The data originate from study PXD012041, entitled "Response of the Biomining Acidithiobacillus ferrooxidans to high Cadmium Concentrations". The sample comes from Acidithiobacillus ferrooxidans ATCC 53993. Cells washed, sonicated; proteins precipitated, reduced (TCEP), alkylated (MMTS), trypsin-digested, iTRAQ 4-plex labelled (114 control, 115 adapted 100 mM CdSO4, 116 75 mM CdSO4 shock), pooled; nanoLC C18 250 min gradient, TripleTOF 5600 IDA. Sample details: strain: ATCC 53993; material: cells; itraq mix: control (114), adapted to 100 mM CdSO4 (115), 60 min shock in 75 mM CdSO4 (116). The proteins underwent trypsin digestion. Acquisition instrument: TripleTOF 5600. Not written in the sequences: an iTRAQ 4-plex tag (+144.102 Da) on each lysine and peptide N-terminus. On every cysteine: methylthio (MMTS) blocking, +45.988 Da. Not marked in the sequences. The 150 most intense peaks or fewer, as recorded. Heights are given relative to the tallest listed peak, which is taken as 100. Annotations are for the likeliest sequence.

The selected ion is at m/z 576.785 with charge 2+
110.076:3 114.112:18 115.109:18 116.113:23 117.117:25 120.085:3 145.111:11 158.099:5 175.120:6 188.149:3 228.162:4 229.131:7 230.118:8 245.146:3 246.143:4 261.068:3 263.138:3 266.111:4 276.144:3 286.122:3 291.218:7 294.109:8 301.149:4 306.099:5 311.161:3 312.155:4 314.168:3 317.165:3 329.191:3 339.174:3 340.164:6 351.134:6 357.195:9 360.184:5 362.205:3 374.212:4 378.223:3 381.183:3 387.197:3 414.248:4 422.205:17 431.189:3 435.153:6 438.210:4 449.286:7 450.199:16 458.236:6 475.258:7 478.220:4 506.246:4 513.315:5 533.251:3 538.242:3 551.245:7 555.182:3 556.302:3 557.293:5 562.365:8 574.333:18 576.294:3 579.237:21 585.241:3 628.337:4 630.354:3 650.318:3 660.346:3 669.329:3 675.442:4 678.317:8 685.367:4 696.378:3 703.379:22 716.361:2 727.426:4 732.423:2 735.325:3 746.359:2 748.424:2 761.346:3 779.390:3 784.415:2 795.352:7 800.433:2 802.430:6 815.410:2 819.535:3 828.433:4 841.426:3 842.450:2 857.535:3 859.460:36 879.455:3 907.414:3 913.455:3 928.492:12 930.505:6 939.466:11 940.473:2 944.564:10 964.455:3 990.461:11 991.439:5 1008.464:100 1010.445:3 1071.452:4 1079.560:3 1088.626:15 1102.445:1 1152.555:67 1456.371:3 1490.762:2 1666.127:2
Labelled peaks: [(175.120, "y1+ +R"), (374.212, "y3+ +QA"), (475.258, "y4+ +T"), (574.333, "y5+ +V"), (703.379, "y6+ +E"), (802.430, "y7+ +V"), (859.460, "y8+ +G"), (294.109, "b1+ +C"), (351.134, "b2+ +G"), (450.199, "b3+ +V"), (579.237, "b4+ +E"), (678.317, "b5+ +V"), (907.414, "b7+ +TQ"), (229.131, "y2-NH3+"), (357.195, "y3-NH3+"), (458.236, "y4-NH3+"), (685.367, "y6-H2O+"), (842.450, "y8-NH3+"), (761.346, "b6-H2O+"), (266.111, "a1+"), (422.205, "a3+"), (551.245, "a4+"), (650.318, "a5+"), (301.149, "internal TQA"), (145.111, "whole tag"), (114.112, "reporter"), (115.109, "reporter"), (116.113, "reporter"), (117.117, "reporter")]
Sequences that fit:
1. CGVEVTQAR 99%
PTMs: only the fixed ones; Formula: C43[13C]3H81N14[15N]O15S2; Calculated monoisotopic mass: 1151.5549 Da; Bond coverage: 8 of 8; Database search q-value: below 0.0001; Protein match: DNA-directed RNA polymerase subunit beta' (rpoC, A0A179B8W5); Location: 88-96; Order not shown by the fragments: none